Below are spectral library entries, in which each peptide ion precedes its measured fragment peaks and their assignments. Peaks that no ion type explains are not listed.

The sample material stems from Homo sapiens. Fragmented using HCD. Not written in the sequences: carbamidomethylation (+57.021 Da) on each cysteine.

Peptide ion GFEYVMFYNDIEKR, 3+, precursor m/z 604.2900
120.0819[999] imm. F
136.0767[348] imm. Y
158.0934[14] y1-NH3+
175.1201[179] y1+
177.1035[859] a2+
203.1233[72] int VM-CO
205.0989[208] b2+
231.1173[46] int VM
235.1458[165] int YV-CO
240.1368[13] int EK-H2O
249.1243[21] int FE-CO
251.1228[143] int MF-CO
258.1469[15] int EK
263.1404[90] int YV
265.1197[113] int EY-CO
275.1047[35] int EY-H2O
277.1199[40] int FE
278.1166[12] int YN
279.1192[69] int MF
283.1458[97] int FY-CO
286.1865[12] y2-NH3+
293.1154[107] int EY
303.2161[236] y2+
311.1418[17] int FY
334.1419[18] b3+
374.1736[98] int EYV-H2O
392.1844[42] int EYV
393.1432[34] int YND
432.2595[49] y3+
545.3452[133] y4+
608.2947[23] y9++
660.3716[87] y5+
757.3936[55] y6-NH3+
774.4180[187] y6+
920.4579[21] y7-NH3+
937.4795[281] y7+
1084.5503[215] y8+
1215.5883[100] y9+
Chance of being right: 99%

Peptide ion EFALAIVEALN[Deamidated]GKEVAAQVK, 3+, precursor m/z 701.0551
147.1129[129] y1+
157.1337[229] int AL-CO
185.1293[413] int AL
185.1647[284] int IV-CO
201.0867[707] int EA
201.1234[305] int VE-CO
213.1597[305] int IV
229.1178[265] int VE
229.1543[383] y2-NH3+
249.1238[588] a2+
256.1660[213] int ALA
259.1091[94] b2-H2O+
277.1184[301] b2+
300.1555[332] int VEA
330.1438[253] b3-H2O+
342.2036[135] int IVE
348.1552[352] b3+
413.2399[123] int AIVE
429.1980[109] int EALN[Deamidated]
443.2297[380] b4-H2O+
514.2717[247] b5-H2O+
516.3134[131] y5+
522.7870[284] y10++
614.8490[233] y12++
670.3674[126] b13-H2O++
679.3710[286] b13++
728.9016[592] y14++
785.4482[480] y15++
820.9647[580] y16++
913.0317[94] y18++
929.5436[458] y9+
1044.5670[999] y10+
1157.6603[405] y11+
1228.6971[316] y12+
1357.7473[311] b13+
Chance of being right: 99%

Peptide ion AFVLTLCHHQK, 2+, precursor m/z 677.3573
101.0713[38] imm. Q
110.0715[56] imm. H
120.0808[259] imm. F
129.1022[83] y1-H2O+
130.0861[33] y1-NH3+
147.1125[82] y1+
185.1648[79] int VL-CO
187.1439[30] int LT-CO
191.1177[472] a2+
213.1593[51] int VL
215.1387[45] int LT
219.1125[999] b2+
219.1485[43] int FV-CO
247.1438[33] int FV
257.1602[47] y2-H2O+
258.1438[88] y2-NH3+
266.1235[59] int HQ
275.1237[45] int HH
275.1703[86] y2+
314.2070[24] int VLT
318.1806[492] b3+
355.1608[29] y5++
412.2295[211] y3+
431.2657[53] b4+
435.1549[28] int CHH
462.2263[90] y7++
509.7679[29] y8-H2O++
510.2651[35] y8-H2O++ isotope
514.3054[56] b5-H2O+
518.7710[173] y8++
532.3127[41] b5+
549.2909[142] y4+
559.3005[27] y9-H2O++
568.3052[170] y9++
604.3038[28] b10++
641.8358[37] y10++
668.3543[57] precursor-H2O++
709.3181[231] y5+
822.4029[248] y6+
905.4364[36] y7-H2O+
923.4505[549] y7+
1018.5300[49] y8-H2O+
1019.5158[44] y8-NH3+
1036.5339[425] y8+
1079.5425[48] b9+
1135.6046[146] y9+
Chance of being right: 99%

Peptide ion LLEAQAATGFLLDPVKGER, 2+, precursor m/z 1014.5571
101.0711[53] imm. Q
120.0806[58] imm. F
175.1187[101] y1+
183.0757[40] int EA-H2O
197.1284[36] int PV
199.1800[212] a2+
200.1027[90] int AQ
201.0859[39] int EA
227.1748[223] b2+
243.1329[64] int LE
271.1386[59] int AQA
311.1342[66] int EAQ-H2O
314.1700[45] int LEA
329.1440[84] int EAQ
356.2168[135] b3+
361.1832[111] y3+
400.1819[35] int EAQA
427.2534[94] b4+
442.2292[51] int LEAQ
489.2808[59] y4+
538.2879[47] b5-NH3+
555.3076[33] b5+
626.3479[78] b6+
668.3648[36] y6-NH3+
685.3975[999] y6+
737.4087[47] y14++
792.9243[40] y15-NH3++
800.4277[138] y7+
837.4474[59] b9-H2O+
913.5101[97] y8+
1006.0371[38] precursor-NH3++
1026.6012[93] y9+
1230.6809[195] y11+
1331.7280[205] y12+
1402.7645[176] y13+
1473.8091[124] y14+
1601.8439[38] y15+
Chance of being right: 99%

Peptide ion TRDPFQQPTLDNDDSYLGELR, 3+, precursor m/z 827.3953
101.0712[219] imm. Q
120.0808[308] imm. F
136.0755[216] imm. Y
171.1126[130] int LG
175.1188[247] y1+
181.0965[146] int PT-H2O
199.1078[153] int PT
215.1389[62] int TL
226.1184[61] int QP
229.1182[65] int LD
241.1297[81] b2-NH3+
257.1240[59] int QQ
258.1560[70] b2+
288.2025[277] y2+
294.1814[73] y5++
373.1835[288] b3+
427.2181[141] int PTLD
428.2118[76] b7-H2O++
428.7024[72] b7-NH3++
437.2156[108] b7++
470.2377[77] b4+
474.2676[421] y4+
587.3506[324] y5+
589.3083[64] a5+
617.3036[334] b5+
656.2869[72] int PTLDND
717.3673[87] a6+
745.3619[598] b6+
750.4180[209] y6+
804.3831[195] y14++
837.4464[308] y7+
845.4247[224] a7+
856.3898[72] b7-NH3+
859.4034[78] y15-H2O++
873.4200[999] b7+
952.4736[307] y8+
1053.5006[90] b9-H2O+
1067.5031[180] y9+
1071.5143[94] b9+
1164.5090[57] y10-NH3+
1181.5398[209] y10+
1279.5300[69] y11-NH3+
1296.5713[313] y11+
1409.6566[143] y12+
1607.7583[104] y14+
Chance of being right: 99%

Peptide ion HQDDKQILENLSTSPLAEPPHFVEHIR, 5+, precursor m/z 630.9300
110.0726[227] imm. H
120.0821[110] imm. F
175.1202[93] y1+
183.1506[290] int PL-CO
201.0892[101] int AE
211.1467[119] int PL
243.1358[34] int LE
266.1268[32] b2+
282.1831[62] int PLA
357.1786[58] int LEN
411.2271[78] int PLAE
425.2635[71] y3+
469.2565[243] y7++
489.7569[56] b8++
496.1832[69] b4+
514.6159[141] y13+++
517.7850[143] y8++
554.3027[101] y4+
557.3023[28] y9-H2O++
566.3114[999] y9++
602.7881[98] b10-NH3++
611.3000[201] b10++
621.8263[161] y10-H2O++
624.2820[71] b5+
653.3837[139] y5+
659.3323[67] b11-NH3++
666.3577[140] y11++
702.3565[27] b12-H2O++
722.8979[127] y12++
771.4214[271] y13++
800.4484[202] y6+
937.5065[78] y7+
1034.5773[116] y8+
1131.6195[297] y9+
Chance of being right: 99%